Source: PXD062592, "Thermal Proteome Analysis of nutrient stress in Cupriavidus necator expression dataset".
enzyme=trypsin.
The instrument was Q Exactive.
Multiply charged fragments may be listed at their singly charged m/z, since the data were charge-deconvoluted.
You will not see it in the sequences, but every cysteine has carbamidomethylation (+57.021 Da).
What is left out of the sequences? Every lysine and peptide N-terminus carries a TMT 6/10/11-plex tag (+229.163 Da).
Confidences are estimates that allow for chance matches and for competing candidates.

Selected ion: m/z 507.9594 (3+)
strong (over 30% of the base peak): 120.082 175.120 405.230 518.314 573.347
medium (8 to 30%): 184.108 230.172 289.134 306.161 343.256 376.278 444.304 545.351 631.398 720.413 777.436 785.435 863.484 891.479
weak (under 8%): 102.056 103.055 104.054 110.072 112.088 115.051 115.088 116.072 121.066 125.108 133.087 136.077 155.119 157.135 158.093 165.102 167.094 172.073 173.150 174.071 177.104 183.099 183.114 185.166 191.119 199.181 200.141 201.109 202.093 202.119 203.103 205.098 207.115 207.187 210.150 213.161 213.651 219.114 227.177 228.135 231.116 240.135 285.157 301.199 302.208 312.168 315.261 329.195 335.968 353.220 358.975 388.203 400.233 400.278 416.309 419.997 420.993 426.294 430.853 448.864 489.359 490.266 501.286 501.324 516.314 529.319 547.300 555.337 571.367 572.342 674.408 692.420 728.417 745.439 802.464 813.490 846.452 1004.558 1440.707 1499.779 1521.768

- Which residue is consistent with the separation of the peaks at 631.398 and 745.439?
  Between the peaks lies a gap of 114.041, matching asparagine (N), for which the residue mass is 114.043.

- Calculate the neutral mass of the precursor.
  The neutral mass is 1520.856 Da, from (m/z − 1.00728) × 3.

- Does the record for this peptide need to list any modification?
  No.

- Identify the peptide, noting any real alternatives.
  LTEFGNLLVMR
Confidence: secure, 99%

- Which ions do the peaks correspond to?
  175.120 → y1
306.161 → y2
405.230 → y3
518.314 → y4
631.398 → y5
745.439 → y6
802.464 → y7
343.256 → b1
444.304 → b2
573.347 → b3
720.413 → b4
777.436 → b5
891.479 → b6
1004.558 → b7
158.093 → y1-NH3
289.134 → y2-NH3
388.203 → y3-NH3
501.286 → y4-NH3
728.417 → y6-NH3
785.435 → y7-NH3
426.294 → b2-H2O
555.337 → b3-H2O
315.261 → a1
416.309 → a2
545.351 → a3
692.420 → a4
863.484 → a6
172.073 → internal GN
177.104 → internal FG-CO
185.166 → internal LV-CO
199.181 → internal LL-CO
200.141 → internal NL-CO
205.098 → internal FG
213.161 → internal LV
227.177 → internal LL
228.135 → internal NL
231.116 → internal VM
285.157 → internal GNL
102.056 → immonium E
104.054 → immonium M
112.088 → immonium R-NH3
120.082 → immonium F
230.172 → tag ion

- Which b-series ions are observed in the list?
  b1, b2, b3, b4, b5, b6 and b7.

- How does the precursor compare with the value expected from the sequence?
  A theoretical m/z of 507.9602 puts the error at -1.6 ppm.